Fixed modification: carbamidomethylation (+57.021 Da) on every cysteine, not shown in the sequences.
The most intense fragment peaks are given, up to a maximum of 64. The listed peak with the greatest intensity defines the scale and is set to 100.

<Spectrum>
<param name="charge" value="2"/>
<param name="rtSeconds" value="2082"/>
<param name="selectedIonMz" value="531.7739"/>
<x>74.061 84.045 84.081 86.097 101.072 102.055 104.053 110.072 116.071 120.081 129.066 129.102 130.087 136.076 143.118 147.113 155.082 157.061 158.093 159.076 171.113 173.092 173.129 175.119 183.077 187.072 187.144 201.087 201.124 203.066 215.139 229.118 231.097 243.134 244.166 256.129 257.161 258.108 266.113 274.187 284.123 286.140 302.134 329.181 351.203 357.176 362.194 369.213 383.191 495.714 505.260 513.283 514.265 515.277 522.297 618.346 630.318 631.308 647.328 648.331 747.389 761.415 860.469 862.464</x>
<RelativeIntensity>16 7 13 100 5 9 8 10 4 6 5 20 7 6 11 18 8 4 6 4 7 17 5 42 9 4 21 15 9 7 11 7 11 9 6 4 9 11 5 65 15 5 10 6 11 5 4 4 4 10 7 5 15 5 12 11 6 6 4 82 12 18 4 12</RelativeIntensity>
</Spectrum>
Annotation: 86.097 L/I immonium, 648.331 y6, 175.119 y1, 187.144 internal TL-28, 761.415 y7, 173.092 a2, 74.061 T immonium, 201.087 b2, 284.123 b3-18, 862.464 y8, 215.139 internal TL, 302.134 b3, 201.124 internal SL, 183.077 b2-18, 102.055 a1, 229.118 internal LD, 84.045 E-18 immonium, 630.318 y6-18, 158.093 y1-17, 631.308 y6-17, 286.140 internal LDG, 173.129 internal SL-28, 159.076 internal GT
Peptide: EATLDGTSLR
Estimated confidence: probable, 90%
Modifications: none
Elemental formula: C43H75N13O18
Precursor error: -1.9 ppm
Bond coverage: 4 of 9
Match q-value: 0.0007
From protein: Pentapeptide repeat-containing protein (F7D13_16350, A0ABX6EM02)
Observed mass: 1061.533 Da
Order not fixed by the main ion series: E1-A2, D5-L9

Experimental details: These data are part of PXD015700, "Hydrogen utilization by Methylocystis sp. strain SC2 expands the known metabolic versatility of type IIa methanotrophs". Species: Methylocystis hydrogenophila. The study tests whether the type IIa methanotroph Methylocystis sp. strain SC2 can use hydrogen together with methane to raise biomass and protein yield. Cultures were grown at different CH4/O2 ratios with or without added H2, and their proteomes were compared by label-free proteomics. The sample: strain: SC2; material: cells. The digesting enzyme was trypsin. MS used: Q Exactive.